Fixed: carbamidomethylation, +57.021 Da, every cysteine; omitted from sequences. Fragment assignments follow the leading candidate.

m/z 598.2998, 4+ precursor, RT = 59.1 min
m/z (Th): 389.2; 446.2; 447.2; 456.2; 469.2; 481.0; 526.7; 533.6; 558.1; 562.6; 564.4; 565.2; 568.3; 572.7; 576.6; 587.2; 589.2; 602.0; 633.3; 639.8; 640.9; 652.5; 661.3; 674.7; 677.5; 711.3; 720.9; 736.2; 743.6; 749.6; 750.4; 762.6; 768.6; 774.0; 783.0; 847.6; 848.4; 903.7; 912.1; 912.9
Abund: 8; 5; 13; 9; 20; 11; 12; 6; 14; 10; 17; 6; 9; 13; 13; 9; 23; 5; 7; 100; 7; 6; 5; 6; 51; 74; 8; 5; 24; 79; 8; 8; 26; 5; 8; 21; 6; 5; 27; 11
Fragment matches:
a5	446.2
b5-H2O	456.2
y3	469.2
y12³⁺	481.0
y13³⁺	526.7
y4	568.3
b11²⁺	572.7
b6	587.2
y15³⁺	602.0
y16³⁺	639.8
y11²⁺	652.5
y17³⁺	677.5
y18³⁺	711.3
y12²⁺	720.9
y19³⁺	749.6
y20³⁺	768.6
b15-H2O²⁺	774.0
b15²⁺	783.0
b16²⁺	847.6
b17²⁺	912.1
Possible peptides: {"SGDTLLLLHHGDFSAEEVFHR[+10.0083]": "99%"}
Theoretical neutral mass: 2389.1690 Da; Error: +0.4 ppm; Intensity explained: 71%; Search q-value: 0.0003; Observed mass: 2389.170 Da

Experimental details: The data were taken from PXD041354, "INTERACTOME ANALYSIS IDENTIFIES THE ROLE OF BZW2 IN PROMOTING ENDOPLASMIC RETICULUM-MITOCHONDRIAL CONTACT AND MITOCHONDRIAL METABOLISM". The sample is from Homo sapiens. Sample conditions: strain: HEK293; material: cells; genotype: stable BZW2 expression; extract: anti-FLAG immunoprecipitation. The enzyme used for digestion was trypsin. Fragment spectra were generated by CID and measured on Orbitrap Fusion. Fragment tolerance: 0.5 m/z.